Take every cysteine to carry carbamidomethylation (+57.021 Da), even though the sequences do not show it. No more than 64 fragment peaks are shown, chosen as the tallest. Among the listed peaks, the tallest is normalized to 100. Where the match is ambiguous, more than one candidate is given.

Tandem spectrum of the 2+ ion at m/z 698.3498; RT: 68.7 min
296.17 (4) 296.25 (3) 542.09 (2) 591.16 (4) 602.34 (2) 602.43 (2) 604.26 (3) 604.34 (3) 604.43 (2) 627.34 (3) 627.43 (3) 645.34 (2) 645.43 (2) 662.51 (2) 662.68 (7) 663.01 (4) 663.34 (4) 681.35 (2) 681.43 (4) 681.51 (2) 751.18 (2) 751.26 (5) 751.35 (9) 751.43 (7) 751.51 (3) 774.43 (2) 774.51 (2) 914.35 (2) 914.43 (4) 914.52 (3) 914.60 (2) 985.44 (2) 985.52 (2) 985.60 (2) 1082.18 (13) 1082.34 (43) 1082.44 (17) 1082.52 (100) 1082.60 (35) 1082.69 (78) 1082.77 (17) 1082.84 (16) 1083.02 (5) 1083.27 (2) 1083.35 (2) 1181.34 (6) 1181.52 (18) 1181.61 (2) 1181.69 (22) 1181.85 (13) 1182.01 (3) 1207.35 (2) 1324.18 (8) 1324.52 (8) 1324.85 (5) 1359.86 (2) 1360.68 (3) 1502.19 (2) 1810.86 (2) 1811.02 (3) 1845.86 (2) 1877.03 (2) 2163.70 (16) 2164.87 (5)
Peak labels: 604.34 is y5, 751.35 is y6 +F, 914.43 is y7 +Y, 985.52 is y8 +A, 1082.52 is y9 +P, 1181.69 is y10 +V, 591.16 is y10 2+, 645.34 is b6, 296.17 is b3-H2O, 627.43 is b6-H2O, 774.51 is b7-H2O
Call: ITVPAYFNDAER
How sure: 99%
Mass error: +1.4 ppm
Precursor neutral mass: 1394.685 Da
Specificity: one end was not made by the enzyme
Order not fixed by the main ion series: I1-T2, N8-R12

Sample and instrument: Organisms in this study: Mycoplasmoides genitalium G37 and Mycoplasma mycoides subsp. capri str. GM12. Sample details: strain: JCVI-Syn3A; material: membrane-enriched cell fraction; genotype: synthetic minimal genome; medium: SP4 medium with 3 mg/mL maltose; time: stationary phase; extract: trypsin/Lys-C digest, C18 cleanup. The enzyme used for digestion was trypsin. What were the spectra measured on? LTQ Orbitrap Velos Pro. Fragments were measured at unit resolution, so match them within 0.5 m/z.